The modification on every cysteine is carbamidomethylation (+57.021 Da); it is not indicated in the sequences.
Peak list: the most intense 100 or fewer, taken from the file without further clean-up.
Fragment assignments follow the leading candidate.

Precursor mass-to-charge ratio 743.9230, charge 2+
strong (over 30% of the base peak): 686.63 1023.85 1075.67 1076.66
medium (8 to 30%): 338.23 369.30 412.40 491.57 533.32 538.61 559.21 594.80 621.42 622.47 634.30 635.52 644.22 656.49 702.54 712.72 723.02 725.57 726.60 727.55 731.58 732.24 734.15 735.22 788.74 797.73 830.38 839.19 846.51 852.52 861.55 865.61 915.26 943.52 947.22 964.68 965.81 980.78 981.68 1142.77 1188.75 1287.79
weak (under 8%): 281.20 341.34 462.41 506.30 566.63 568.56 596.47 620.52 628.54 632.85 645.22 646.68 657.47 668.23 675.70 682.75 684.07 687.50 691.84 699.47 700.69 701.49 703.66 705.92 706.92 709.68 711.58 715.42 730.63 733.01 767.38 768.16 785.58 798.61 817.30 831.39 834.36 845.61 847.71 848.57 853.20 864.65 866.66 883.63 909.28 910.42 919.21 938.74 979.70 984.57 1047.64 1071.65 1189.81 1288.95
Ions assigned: 702.54 is y7; 865.61 is y8; 1075.67 is y10; 538.61 is y10^2+; 1188.75 is y11; 1287.79 is y12; 412.40 is b4; 785.58 is b7; 1142.77 is b11; 281.20 is b3-18; 703.66 is y7 isotope; 866.66 is y8 isotope; 1076.66 is y10 isotope; 1189.81 is y11 isotope; 1288.95 is y12 isotope
Proposed sequence: AKVLPIYGGQDIGR - almost certain
Elemental formula: C67H111N19O19; Error: +0.7 ppm; Protein match: DEAD-box ATP-dependent RNA helicase CshA (cshA, P96614)

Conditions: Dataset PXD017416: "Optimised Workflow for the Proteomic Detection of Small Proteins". The sample under study is from Bacillus subtilis subsp. subtilis str. 168. Experimental condition: strain: 168 trp+; material: cells (intracellular proteins); extract: Arg-C digest; method: LTQ Orbitrap Elite, CID. Precursor fragmentation: CID. The fragment scans are low resolution (about ±0.5 m/z).